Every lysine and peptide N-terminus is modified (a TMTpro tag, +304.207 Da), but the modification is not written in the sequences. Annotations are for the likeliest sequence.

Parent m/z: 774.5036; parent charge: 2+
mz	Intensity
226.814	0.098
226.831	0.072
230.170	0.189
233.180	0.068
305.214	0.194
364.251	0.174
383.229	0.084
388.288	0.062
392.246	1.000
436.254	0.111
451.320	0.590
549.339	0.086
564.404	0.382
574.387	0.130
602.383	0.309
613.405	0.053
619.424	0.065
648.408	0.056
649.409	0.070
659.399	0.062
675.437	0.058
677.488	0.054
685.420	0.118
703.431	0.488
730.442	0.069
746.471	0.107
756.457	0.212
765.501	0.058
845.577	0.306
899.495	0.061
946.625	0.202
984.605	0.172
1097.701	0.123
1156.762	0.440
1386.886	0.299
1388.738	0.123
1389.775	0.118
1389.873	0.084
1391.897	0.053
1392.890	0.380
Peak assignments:
451.32: y1
564.40: y2
677.49: y3
845.58: y5
946.63: y6
1156.76: y8
392.25: b1
602.38: b3
703.43: b4
984.61: b7
685.42: b4-H2O
756.46: b5-H2O
364.25: a1
574.39: a3
675.44: a4
765.50: precursor-H2O 2+
383.23: PLTA internal
305.21: whole tag
Best candidate: SPLTAPILK 99%
PTMs: only the fixed ones | Elemental formula: C60[13C]14H128N12[15N]4O18 | Calculated monoisotopic mass: 1546.9944 Da | Mass error: -1.1 ppm | Intensity explained: 67% | Cleavages seen: 6 of 8 | Source protein: FecR protein domain-containing protein (Bd3031, Q6MIW4) | Protein's organism: Bdellovibrio bacteriovorus | Measured neutral mass: 1546.993 Da | Order taken from the database: P2-L3, A5-P6

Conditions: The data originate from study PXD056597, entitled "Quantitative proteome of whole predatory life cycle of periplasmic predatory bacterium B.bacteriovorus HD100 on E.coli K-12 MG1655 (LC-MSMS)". Sample origin: Bdellovibrio bacteriovorus HD100. Proteins were cut into peptides with trypsin. The measurements were made on Orbitrap Fusion Lumos.